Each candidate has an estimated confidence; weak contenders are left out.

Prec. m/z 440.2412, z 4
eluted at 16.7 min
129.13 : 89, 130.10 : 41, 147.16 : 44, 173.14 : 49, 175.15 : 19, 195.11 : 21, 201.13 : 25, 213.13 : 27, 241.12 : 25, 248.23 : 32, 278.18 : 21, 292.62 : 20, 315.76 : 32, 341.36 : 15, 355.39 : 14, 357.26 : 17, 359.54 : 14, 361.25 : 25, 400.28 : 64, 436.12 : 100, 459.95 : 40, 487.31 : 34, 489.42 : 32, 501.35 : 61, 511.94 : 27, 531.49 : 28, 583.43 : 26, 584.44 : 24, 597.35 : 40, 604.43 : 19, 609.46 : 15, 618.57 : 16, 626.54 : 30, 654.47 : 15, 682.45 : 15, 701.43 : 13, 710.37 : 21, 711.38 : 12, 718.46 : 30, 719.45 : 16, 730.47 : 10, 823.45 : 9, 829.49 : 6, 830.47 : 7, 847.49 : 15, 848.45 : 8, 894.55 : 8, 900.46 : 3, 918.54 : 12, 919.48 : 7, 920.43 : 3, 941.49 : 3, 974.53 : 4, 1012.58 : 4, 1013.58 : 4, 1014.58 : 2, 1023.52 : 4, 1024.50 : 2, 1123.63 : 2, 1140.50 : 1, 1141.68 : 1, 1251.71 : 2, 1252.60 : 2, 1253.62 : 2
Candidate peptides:
- QEAERLLAENDKLTK, 0.99
Molecular formula: C74H128N22O27 | Monoisotopic mass: 1756.9319 Da | Mass error: +2.1 ppm | Intensity explained: 57% | Bonds covered: 9 of 14 | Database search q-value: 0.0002 | Source protein: Uveal autoantigen with coiled-coil domains and ankyrin repeats (Uaca, Q8CGB3) | Position in protein: 782-796 | Precursor neutral mass: 1756.936 Da | Order not shown by the fragments: Q1-E2, A3-L7
Peak labels: 436.12 = parent-H2O++++; 129.13 = y1-H2O; 501.35 = y13+++; 147.16 = y1; 459.95 = y8++; 597.35 = b5-NH3; 489.42 = y4; 248.23 = y2; 718.46 = y6; 626.54 = b11-H2O++; 511.94 = b9-H2O++; 361.25 = y3; 241.12 = b2-NH3; 710.37 = b6-NH3; 604.43 = y5; 719.45 = y6 isotope; 847.49 = y7; 701.43 = y6-NH3; 918.54 = y8; 711.38 = b6-NH3 isotope; 823.45 = b7-NH3; 848.45 = y7 isotope; 894.55 = b8-NH3; 830.47 = y7-NH3; 919.48 = y8 isotope; 829.49 = y7-H2O; 1013.58 = y9-H2O; 1012.58 = a9; 1023.52 = b9-NH3; 900.46 = y8-H2O; 1252.60 = b11-NH3; 1024.50 = b9-NH3 isotope; 1253.62 = b11-NH3 isotope; 1014.58 = y9-H2O isotope

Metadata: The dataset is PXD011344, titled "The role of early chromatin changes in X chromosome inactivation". The analysed material came from Mus musculus. Sample details: strain: TX1072 female embryonic stem cell line or derived clone; material: embryonic stem cell nuclear extract; extract: anti-FLAG immunoprecipitation, on-bead digest. The proteins had been digested by trypsin. The fragmentation method was HCD, and the measurements were made on Orbitrap Fusion. Fragment masses are of low resolution, good to about 0.5 m/z.